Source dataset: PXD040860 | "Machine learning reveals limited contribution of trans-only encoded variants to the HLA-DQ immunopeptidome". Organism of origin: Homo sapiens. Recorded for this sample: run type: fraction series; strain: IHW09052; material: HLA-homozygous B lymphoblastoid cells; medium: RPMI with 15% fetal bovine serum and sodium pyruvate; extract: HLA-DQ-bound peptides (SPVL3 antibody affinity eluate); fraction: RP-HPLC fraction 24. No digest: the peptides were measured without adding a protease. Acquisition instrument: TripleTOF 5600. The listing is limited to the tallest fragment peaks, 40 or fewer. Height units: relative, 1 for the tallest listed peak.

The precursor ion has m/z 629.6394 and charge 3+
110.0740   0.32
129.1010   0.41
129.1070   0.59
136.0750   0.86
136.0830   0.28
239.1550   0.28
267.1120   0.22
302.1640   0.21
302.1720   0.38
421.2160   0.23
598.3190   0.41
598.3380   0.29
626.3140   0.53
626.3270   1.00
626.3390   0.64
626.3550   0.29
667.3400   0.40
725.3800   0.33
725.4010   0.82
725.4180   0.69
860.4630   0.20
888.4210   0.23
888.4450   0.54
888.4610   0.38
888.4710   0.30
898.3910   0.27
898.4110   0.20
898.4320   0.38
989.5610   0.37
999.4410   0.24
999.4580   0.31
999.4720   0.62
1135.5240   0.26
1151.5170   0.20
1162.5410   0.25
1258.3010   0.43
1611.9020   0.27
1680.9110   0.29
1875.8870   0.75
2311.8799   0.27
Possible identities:
- VPRSGEVYTCQVEHPSV (confidence 90%)
Modified residues: none
Molecular formula: C81H127N23O27S
Monoisotopic mass: 1885.8992 Da
Mass error: -1.5 ppm
Bonds covered: 6 of 16
Peak labels:
136.0750,imm. Y
302.1720,y3
421.2160,y4-18
626.3270,b6
667.3400,y6
725.4010,b7
860.4630,a8
888.4610,b8
898.4110,y8
999.4580,y9